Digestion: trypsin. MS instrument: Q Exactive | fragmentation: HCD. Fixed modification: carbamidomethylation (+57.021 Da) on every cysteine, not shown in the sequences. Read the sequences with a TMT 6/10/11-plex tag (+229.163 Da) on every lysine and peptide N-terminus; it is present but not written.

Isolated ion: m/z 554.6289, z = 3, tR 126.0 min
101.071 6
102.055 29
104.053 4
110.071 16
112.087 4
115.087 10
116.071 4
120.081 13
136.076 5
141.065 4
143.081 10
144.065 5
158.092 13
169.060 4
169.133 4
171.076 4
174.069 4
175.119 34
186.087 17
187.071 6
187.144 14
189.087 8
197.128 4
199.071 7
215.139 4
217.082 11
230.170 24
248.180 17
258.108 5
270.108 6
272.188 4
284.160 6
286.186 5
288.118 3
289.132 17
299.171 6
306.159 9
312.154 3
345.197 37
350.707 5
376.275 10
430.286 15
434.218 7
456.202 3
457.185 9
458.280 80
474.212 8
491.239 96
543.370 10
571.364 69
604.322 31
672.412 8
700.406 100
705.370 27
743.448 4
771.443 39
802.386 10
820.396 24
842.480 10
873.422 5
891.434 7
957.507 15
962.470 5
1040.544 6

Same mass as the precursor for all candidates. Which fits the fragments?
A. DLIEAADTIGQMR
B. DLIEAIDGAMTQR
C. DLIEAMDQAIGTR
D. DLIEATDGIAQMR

A; DLIEAADTIGQMR.

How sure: high
Fragment assignments:
b4 700.406
y4 491.239
b2 458.280
b3 571.364
b5 771.443
b1 345.197
y1 175.119
y5 604.322
Imm-E 102.055
y6 705.370
intact tag 230.170
y7 820.396
y2-NH3 289.132
int GQ 186.087
a2 430.286
b7 957.507
int TI-CO 187.144
y1-NH3 158.092
int DT 217.082
int AA-CO 115.087
a3 543.370
y7-H2O 802.386
int AA 143.081
b6 842.480
y2 306.159
y4-NH3 474.212
int DT-CO 189.087
a4 672.412
y8 891.434
y3 434.218
int DT-H2O 199.071
b8-H2O 1040.544
int ADT-H2O 270.108
Imm-Q 101.071
int AD 187.071
int IGQ 299.171
int AAD 258.108
y8-H2O 873.422
y9 962.470
a5 743.448
Imm-M 104.053
Imm-R-NH3 112.087
int TI-H2O 197.128
int TI 215.139
int ADT 288.118